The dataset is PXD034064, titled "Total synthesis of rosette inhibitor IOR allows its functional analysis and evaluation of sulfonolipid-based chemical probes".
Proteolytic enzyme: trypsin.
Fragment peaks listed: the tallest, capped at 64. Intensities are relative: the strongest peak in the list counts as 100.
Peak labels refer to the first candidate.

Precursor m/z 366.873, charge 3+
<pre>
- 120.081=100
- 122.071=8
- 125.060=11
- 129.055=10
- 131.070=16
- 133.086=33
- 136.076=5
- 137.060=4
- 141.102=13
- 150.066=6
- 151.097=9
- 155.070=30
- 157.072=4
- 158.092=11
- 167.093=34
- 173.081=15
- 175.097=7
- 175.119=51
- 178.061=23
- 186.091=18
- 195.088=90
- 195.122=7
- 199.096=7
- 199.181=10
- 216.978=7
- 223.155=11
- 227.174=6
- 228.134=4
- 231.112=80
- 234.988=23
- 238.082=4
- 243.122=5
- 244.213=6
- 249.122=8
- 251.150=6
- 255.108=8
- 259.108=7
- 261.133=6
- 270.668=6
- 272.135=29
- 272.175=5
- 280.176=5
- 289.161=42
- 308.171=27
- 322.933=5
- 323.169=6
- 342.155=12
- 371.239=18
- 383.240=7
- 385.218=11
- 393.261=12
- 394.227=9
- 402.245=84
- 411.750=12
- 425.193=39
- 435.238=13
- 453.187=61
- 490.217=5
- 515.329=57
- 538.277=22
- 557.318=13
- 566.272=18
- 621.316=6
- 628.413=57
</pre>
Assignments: 175.119 -> y1, 289.161 -> y2, 402.245 -> y3, 515.329 -> y4, 628.413 -> y5, 383.240 -> y6^2, 411.750 -> y7^2, 158.092 -> y1-NH3, 272.135 -> y2-NH3, 385.218 -> y3-NH3, 259.108 -> b2-H2O, 453.187 -> b4-H2O, 566.272 -> b5-H2O, 249.122 -> a2, 167.093 -> int(GH-CO), 195.088 -> int(GH), 199.181 -> int(II-CO), 223.155 -> int(HI-CO), 227.174 -> int(II), 228.134 -> int(LN), 251.150 -> int(HI), 308.171 -> int(GHI), 342.155 -> int(FGH), 120.081 -> immonium F
Peptide: EFGHIILNR
Confidence in the match: 0.99
Not ruled out: -
PTMs: none; Molecular formula: C50H79N15O13; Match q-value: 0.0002; From protein: Staphylococcal nuclease domain-containing protein 1 (PTSG_03616, F2U638); Location: 91-99; Taxon: Salpingoeca rosetta; Observed mass: 1097.597 Da; Residues the ladder does not order: E1-F2